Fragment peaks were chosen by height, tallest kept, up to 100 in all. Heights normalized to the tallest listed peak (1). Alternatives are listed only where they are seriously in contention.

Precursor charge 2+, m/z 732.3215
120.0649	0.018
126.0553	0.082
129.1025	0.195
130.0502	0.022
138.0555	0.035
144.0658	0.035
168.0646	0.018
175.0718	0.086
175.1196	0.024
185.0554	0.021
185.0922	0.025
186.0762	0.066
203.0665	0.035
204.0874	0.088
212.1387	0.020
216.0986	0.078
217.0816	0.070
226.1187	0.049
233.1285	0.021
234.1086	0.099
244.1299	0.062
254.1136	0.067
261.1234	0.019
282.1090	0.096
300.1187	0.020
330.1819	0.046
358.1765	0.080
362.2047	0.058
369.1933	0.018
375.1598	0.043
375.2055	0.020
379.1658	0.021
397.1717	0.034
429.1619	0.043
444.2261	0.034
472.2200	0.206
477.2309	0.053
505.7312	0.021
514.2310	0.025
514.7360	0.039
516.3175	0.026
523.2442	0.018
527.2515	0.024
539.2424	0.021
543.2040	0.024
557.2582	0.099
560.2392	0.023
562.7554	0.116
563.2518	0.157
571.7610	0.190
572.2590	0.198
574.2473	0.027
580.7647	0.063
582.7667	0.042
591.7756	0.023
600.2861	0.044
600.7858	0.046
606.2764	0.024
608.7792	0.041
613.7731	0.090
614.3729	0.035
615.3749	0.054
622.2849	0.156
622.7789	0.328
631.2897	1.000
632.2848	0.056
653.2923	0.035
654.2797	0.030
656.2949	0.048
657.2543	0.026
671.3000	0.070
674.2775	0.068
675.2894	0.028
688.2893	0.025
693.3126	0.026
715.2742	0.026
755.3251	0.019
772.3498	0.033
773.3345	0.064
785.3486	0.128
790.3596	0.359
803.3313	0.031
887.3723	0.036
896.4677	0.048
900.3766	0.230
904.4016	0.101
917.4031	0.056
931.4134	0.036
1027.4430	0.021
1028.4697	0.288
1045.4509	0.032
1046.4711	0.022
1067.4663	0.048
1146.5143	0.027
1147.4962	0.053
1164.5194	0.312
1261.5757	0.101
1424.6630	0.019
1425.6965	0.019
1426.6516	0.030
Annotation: 120.0649 -> y1; 175.0718 -> a2; 185.0554 -> b2-H2O; 185.0922 -> internal SP; 203.0665 -> b2; 216.0986 -> y2-H2O; 217.0816 -> y2-NH3; 233.1285 -> internal PY-CO; 234.1086 -> y2; 244.1299 -> internal DK; 261.1234 -> internal PY; 282.1090 -> b3-H2O; 300.1187 -> b3; 358.1765 -> internal PPY; 362.2047 -> y3; 379.1658 -> b4-H2O; 397.1717 -> b4; 429.1619 -> internal PSED; 472.2200 -> internal PPYN; 477.2309 -> y4; 557.2582 -> internal PSEDK; 560.2392 -> b5; 574.2473 -> y10-NH3++; 582.7667 -> y10++; 606.2764 -> y5; 622.2849 -> y11-H2O++; 622.7789 -> y11-NH3++; 631.2897 -> y11++; 657.2543 -> b6-NH3; 671.3000 -> internal PSEDKN; 674.2775 -> b6; 675.2894 -> y6-H2O; 693.3126 -> y6; 772.3498 -> y7-H2O; 773.3345 -> y7-NH3; 790.3596 -> y7; 887.3723 -> y8-NH3; 904.4016 -> y8; 1067.4663 -> y9; 1146.5143 -> y10-H2O; 1147.4962 -> y10-NH3; 1164.5194 -> y10; 1261.5757 -> y11
Best match: DSPPYNPSEDKNT
Assignment confidence: 99%
Molecular formula: C61H90N16O26
Precursor mass error: +4.9 ppm
Explained intensity: 56%
Cleavages seen: 11 of 12
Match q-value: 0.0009

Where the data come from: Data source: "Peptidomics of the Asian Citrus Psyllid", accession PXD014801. The specimen is from Diaphorina citri. Digestion protocol: none (no protease). Analysis was carried out on Orbitrap Fusion Lumos.